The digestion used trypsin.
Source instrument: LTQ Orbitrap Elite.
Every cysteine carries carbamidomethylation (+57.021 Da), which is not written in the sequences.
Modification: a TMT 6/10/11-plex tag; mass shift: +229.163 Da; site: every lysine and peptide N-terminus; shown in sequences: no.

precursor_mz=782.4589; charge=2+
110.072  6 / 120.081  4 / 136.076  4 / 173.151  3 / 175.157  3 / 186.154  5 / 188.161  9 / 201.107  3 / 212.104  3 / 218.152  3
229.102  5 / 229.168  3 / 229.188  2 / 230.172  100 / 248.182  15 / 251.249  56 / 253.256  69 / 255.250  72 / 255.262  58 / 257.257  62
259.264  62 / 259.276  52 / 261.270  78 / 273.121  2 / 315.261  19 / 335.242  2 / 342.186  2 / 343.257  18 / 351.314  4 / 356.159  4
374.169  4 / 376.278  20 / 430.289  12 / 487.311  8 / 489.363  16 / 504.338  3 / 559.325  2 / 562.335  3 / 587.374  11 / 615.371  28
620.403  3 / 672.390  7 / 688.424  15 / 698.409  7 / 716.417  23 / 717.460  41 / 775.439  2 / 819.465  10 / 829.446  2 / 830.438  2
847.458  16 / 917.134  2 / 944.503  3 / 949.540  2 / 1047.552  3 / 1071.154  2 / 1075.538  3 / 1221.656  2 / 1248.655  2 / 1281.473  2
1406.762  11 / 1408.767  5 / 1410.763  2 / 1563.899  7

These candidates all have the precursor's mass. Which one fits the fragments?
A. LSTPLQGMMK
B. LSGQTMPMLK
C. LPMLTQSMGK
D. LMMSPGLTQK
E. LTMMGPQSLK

Selected: B, LSGQTMPMLK.

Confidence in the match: confident
Marked peaks:
tag ion 230.172
internal SGQ 273.121
a1+ 315.261
internal PML 342.186
b1+ 343.257
internal SGQT 374.169
y1+ 376.278
b2+ 430.289
b3+ 487.311
y2+ 489.363
a4+ 587.374
b4+ 615.371
y3+ 620.403
a5+ 688.424
b5-H2O+ 698.409
b5+ 716.417
y4+ 717.460
a6+ 819.465
b6-H2O+ 829.446
b6-NH3+ 830.438
b6+ 847.458
b7+ 944.503
y6+ 949.540
y9+ 1221.656
p+ 1563.899